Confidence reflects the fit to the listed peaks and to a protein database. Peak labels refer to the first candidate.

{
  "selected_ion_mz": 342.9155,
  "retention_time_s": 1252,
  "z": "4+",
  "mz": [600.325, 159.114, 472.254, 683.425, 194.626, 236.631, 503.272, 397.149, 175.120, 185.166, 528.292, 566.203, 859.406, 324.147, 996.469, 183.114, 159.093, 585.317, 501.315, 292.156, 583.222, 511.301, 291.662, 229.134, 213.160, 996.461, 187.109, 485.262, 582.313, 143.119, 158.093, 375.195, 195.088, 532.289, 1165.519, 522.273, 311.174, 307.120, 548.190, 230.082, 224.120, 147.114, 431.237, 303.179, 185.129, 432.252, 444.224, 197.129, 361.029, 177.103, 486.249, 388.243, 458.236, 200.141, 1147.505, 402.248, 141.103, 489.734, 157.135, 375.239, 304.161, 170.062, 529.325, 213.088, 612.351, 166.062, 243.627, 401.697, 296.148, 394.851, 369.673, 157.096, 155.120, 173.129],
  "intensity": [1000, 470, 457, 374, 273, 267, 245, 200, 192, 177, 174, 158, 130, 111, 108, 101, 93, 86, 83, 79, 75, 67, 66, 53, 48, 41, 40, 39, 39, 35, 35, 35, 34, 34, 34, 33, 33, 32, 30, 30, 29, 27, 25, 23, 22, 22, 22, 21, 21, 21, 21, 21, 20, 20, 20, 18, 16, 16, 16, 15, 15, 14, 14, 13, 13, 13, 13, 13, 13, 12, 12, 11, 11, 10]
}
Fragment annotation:
| m/z | ion |
|---|---|
| 175.120 | y1 +R |
| 388.243 | y3 +GR |
| 194.626 | y3++ |
| 503.272 | y4 +N(+0.98) |
| 600.325 | y5 +P |
| 401.697 | y7++ +SD |
| 859.406 | y8 +G |
| 996.461 | y9 +H |
| 394.851 | y10+++ +W |
| 187.109 | b2 +SV |
| 158.093 | y1-NH3 |
| 485.262 | y4-H2O |
| 486.249 | y4-NH3 |
| 243.627 | y4-NH3++ |
| 292.156 | y5-NH3++ |
| 489.734 | y9-H2O++ |
| 1165.519 | y10-NH3 |
| 159.114 | a2 |
| 195.088 | internal-HG |
| 213.088 | internal-DP |
| 324.147 | internal-WH |
| 397.149 | internal-HGSD |
| 159.093 | immonium W |
Matches:
- SVWHGSDPN(+0.98)GRR | near certain
Modified residues: deamidation on N9; Precursor error: -0.1 ppm; Cleavages seen: 8 of 11; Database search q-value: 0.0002; Protein match: Collagen alpha-1(XVIII) chain (COL18A1, P39060); Position in protein: 1689-1700; Protein's organism: Homo sapiens; Order not fixed by the main ion series: S1-V2, S6-D7, G10-R11

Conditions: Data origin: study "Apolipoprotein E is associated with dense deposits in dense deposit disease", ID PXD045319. Sampled organism(s): Homo sapiens. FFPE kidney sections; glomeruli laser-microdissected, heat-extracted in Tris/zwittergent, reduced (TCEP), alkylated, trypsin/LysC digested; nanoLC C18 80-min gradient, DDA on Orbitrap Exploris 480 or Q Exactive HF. Sample details: material: laser-microdissected glomeruli (FFPE kidney biopsy); clinical group: C3 glomerulonephritis. Proteolytic enzyme: trypsin.